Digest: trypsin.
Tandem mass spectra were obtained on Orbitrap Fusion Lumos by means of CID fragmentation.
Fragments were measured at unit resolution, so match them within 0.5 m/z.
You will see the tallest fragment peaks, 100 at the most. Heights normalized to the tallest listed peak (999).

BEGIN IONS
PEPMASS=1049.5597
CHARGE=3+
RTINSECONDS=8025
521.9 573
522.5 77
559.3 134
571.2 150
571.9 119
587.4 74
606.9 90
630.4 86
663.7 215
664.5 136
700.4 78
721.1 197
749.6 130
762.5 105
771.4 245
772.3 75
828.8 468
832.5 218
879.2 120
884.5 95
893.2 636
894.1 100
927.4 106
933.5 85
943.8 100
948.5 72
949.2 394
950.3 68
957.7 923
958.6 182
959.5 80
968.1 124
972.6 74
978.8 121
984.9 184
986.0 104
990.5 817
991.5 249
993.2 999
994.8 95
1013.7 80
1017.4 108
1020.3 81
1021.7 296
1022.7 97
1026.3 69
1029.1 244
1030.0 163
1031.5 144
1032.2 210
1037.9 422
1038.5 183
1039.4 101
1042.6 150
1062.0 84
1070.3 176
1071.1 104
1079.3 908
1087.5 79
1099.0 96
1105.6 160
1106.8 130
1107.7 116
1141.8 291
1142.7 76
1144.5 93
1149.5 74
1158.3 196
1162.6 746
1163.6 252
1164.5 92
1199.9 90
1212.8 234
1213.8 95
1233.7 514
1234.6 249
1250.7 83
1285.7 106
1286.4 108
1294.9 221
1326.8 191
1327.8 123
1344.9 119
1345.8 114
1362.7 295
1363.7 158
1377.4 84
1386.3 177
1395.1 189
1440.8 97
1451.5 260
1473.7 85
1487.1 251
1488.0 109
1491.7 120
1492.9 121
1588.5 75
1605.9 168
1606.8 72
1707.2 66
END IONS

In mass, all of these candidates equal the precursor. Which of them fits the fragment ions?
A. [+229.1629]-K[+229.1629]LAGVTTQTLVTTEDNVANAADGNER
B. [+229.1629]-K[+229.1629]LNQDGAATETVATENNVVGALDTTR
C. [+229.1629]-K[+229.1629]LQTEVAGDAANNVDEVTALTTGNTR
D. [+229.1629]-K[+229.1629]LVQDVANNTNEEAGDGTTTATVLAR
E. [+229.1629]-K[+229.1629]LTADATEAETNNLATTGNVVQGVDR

D

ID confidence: 99%
Labelled peaks:
559.3 y5
630.4 y6
832.5 y8
933.5 y9
990.5 y10
1105.6 y11
1162.6 y12
1233.7 y13
1362.7 y14
1491.7 y15
1605.9 y16
968.1 y19²⁺
587.4 b1
700.4 b2
1042.6 b5
521.9 b5²⁺
1141.8 b6
1212.8 b7
606.9 b7²⁺
1326.8 b8
1440.8 b9
721.1 b9²⁺
771.4 b10²⁺
828.8 b11²⁺
893.2 b12²⁺
957.7 b13²⁺
993.2 b14²⁺
1021.7 b15²⁺
1079.3 b16²⁺
1158.3 b18²⁺
1294.9 b21²⁺
1451.5 b24²⁺
1487.1 b25²⁺
972.6 y10-H2O
1087.5 y11-H2O
948.5 b13-H2O²⁺
1285.7 b21-H2O²⁺
991.5 y10 iso1
1142.7 b6 iso1
1163.6 y12 iso1
1213.8 b7 iso1
1234.6 y13 iso1
1327.8 b8 iso1
1363.7 y14 iso1
1492.9 y15 iso1
1606.8 y16 iso1